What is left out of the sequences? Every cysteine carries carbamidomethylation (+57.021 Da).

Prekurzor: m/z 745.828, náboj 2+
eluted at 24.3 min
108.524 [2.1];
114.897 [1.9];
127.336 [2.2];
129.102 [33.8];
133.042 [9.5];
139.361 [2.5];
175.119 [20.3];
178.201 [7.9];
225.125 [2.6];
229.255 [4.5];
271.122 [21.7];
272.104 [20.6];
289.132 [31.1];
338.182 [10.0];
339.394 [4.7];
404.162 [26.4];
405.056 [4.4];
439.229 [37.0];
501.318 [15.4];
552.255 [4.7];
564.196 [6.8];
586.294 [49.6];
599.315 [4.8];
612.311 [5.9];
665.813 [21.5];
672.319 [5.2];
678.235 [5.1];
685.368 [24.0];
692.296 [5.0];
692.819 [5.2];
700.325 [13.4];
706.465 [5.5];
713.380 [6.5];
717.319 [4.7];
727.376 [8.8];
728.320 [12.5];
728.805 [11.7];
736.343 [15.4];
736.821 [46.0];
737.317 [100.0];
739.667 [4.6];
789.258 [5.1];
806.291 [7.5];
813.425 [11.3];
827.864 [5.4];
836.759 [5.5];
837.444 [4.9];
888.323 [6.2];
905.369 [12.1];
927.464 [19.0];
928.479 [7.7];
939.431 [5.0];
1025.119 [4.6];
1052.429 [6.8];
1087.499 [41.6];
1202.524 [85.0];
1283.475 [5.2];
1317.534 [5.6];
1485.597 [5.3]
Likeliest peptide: CKDCNQVFTYR, probability 99%
Mods: only the fixed ones
Calculated mass: 1489.6442 Da
Share of listed intensity explained: 71%
Cleavages seen: 10 of 10
Observed mass: 1489.641 Da
What each peak is: {"a1": 133.04, "y1": 175.12, "b2-18": 271.12, "b2-17": 272.10, "b2": 289.13, "y2": 338.18, "b3": 404.16, "y3": 439.23, "b4": 564.20, "y4": 586.29, "y10(2+)": 665.81, "b5": 678.24, "y5": 685.37, "prec-18(2+)": 736.82, "prec-17(2+)": 737.32, "b6-17": 789.26, "b6": 806.29, "y6": 813.43, "b7": 905.37, "y7": 927.46, "b8": 1052.43, "y8": 1087.50, "y9": 1202.52}

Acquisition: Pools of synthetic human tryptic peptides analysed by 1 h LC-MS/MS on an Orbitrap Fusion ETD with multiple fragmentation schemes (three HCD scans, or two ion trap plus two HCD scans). Frag. method: HCD. Origin: chemical peptide synthesis.